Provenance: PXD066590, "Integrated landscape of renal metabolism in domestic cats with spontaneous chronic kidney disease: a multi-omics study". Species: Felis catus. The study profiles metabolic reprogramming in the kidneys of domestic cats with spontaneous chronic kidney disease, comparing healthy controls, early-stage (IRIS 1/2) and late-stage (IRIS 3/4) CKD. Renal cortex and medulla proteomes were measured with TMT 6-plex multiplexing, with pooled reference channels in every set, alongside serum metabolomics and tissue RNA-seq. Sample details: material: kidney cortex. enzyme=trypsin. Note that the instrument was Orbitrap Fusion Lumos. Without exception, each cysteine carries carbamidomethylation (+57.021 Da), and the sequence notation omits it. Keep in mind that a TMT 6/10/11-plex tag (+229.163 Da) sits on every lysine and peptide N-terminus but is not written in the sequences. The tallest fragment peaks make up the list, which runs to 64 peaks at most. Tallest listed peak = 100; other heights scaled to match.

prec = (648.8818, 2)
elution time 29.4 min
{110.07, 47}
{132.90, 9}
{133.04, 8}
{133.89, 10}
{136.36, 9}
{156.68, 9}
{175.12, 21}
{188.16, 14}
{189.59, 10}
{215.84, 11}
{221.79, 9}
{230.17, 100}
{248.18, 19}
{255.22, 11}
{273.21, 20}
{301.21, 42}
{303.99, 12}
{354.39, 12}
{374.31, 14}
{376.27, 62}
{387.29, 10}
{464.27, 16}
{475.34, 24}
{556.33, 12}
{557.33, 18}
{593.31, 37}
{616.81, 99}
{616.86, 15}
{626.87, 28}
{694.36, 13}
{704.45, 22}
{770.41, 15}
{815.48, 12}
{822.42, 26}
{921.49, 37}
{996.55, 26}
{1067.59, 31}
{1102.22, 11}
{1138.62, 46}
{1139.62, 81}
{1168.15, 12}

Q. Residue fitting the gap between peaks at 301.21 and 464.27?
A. The peaks are 163.06 apart, matching tyrosine (Y) with residue mass 163.06.

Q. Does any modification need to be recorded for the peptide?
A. No reportable modification.

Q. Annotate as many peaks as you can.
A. 376.27 y1+ | 475.34 y2+ | 704.45 y4+ | 996.55 y6+ | 301.21 b1+ | 464.27 b2+ | 593.31 b3+ | 694.36 b4+ | 822.42 b5+ | 921.49 b6+ | 815.48 y5-H2O+ | 273.21 a1+ | 230.17 cleaved tag

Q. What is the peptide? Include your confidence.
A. AYETQVK
How sure: 99%